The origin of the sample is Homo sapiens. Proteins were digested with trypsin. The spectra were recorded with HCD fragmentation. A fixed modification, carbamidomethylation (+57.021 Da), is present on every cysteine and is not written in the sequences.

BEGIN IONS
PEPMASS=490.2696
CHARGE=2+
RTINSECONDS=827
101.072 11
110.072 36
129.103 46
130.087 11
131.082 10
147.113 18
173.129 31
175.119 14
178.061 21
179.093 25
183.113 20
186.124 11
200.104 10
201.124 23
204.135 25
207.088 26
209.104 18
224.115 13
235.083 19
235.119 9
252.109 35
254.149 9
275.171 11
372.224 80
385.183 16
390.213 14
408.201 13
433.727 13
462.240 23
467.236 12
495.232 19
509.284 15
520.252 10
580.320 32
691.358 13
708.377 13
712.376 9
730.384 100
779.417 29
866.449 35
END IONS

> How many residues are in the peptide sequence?
10 residues long.

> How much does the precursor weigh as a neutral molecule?
In daltons, 978.525, from (m/z − 1.00728) × 2.

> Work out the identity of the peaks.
{"y1": 147.113, "y2": 204.135, "y3": 275.171, "y4": 372.224, "y5": 509.284, "y6": 580.320, "y7": 708.377, "y8": 779.417, "y8(2+)": 390.213, "y9": 866.449, "y9(2+)": 433.727, "b2": 201.124, "y1-H2O": 129.103, "y1-NH3": 130.087, "y2-H2O": 186.124, "y7-NH3": 691.358, "b2-H2O": 183.113, "b3-H2O": 254.149, "a2": 173.129, "int(AQ)": 200.104, "int(AH)": 209.104, "int(HP)": 235.119, "int(AQAH)": 408.201, "Imm-Q": 101.072, "Imm-H": 110.072}

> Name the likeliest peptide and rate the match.
LSAQAHPAGK
How sure: 0.99

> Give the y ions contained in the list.
y1, y2, y3, y4, y5, y6, y7, y8 and y9.

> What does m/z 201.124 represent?
m/z 201.124 is assigned as b2, that is, the first 2 residues (LS), charge 1+.